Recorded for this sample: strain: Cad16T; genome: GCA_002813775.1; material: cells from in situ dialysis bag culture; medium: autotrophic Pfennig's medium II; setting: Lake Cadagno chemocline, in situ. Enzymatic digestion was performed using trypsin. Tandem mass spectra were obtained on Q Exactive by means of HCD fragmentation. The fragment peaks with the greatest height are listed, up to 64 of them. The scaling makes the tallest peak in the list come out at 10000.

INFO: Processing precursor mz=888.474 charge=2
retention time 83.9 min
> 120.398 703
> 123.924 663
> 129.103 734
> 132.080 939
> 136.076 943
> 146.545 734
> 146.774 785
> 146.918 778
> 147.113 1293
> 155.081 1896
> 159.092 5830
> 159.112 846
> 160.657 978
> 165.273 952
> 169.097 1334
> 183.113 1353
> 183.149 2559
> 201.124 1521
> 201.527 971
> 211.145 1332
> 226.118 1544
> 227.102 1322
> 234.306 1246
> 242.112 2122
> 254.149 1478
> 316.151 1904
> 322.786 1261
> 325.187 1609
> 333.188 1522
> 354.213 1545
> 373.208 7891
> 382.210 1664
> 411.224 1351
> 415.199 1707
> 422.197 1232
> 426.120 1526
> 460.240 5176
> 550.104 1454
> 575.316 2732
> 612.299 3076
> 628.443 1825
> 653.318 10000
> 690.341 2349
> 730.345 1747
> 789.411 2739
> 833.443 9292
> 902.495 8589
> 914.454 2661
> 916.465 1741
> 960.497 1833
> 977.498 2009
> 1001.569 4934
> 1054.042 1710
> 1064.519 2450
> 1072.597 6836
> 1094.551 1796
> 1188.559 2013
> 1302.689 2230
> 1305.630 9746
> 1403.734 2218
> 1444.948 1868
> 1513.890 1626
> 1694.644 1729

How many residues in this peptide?
Residues: 17.

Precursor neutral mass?
1774.933 Da, which is the difference m/z − 1.00728 multiplied by 2.

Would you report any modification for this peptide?
No.

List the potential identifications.
LSATTTEAVLVDLETGR (almost certain, 99%)

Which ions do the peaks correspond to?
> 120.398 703 [?]
> 123.924 663 [?]
> 129.103 734 [?]
> 132.080 939 [?]
> 136.076 943 [?]
> 146.545 734 [?]
> 146.774 785 [?]
> 146.918 778 [?]
> 147.113 1293 [?]
> 155.081 1896 [?]
> 159.092 5830 [?]
> 159.112 846 [?]
> 160.657 978 [?]
> 165.273 952 [?]
> 169.097 1334 [?]
> 183.113 1353 [b2-H2O]
> 183.149 2559 [?]
> 201.124 1521 [b2]
> 201.527 971 [?]
> 211.145 1332 [?]
> 226.118 1544 [?]
> 227.102 1322 [?]
> 234.306 1246 [?]
> 242.112 2122 [?]
> 254.149 1478 [b3-H2O]
> 316.151 1904 [?]
> 322.786 1261 [?]
> 325.187 1609 [?]
> 333.188 1522 [y3]
> 354.213 1545 [?]
> 373.208 7891 [b4]
> 382.210 1664 [?]
> 411.224 1351 [?]
> 415.199 1707 [?]
> 422.197 1232 [?]
> 426.120 1526 [?]
> 460.240 5176 [?]
> 550.104 1454 [?]
> 575.316 2732 [y5]
> 612.299 3076 [?]
> 628.443 1825 [?]
> 653.318 10000 [?]
> 690.341 2349 [y6]
> 730.345 1747 [?]
> 789.411 2739 [y7]
> 833.443 9292 [?]
> 902.495 8589 [y8]
> 914.454 2661 [?]
> 916.465 1741 [?]
> 960.497 1833 [?]
> 977.498 2009 [?]
> 1001.569 4934 [y9]
> 1054.042 1710 [?]
> 1064.519 2450 [?]
> 1072.597 6836 [y10]
> 1094.551 1796 [?]
> 1188.559 2013 [?]
> 1302.689 2230 [y12]
> 1305.630 9746 [?]
> 1403.734 2218 [y13]
> 1444.948 1868 [?]
> 1513.890 1626 [?]
> 1694.644 1729 [?]

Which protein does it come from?
Copper-binding protein (THSYN_08140, A0A2K8U5R4), residues 86 to 102.

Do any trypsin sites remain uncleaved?
No.

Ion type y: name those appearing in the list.
y3, y5, y6, y7, y8, y9, y10, y12 and y13.

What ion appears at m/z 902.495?
m/z 902.495: y8, the last 8 residues (LVDLETGR), charge 1+.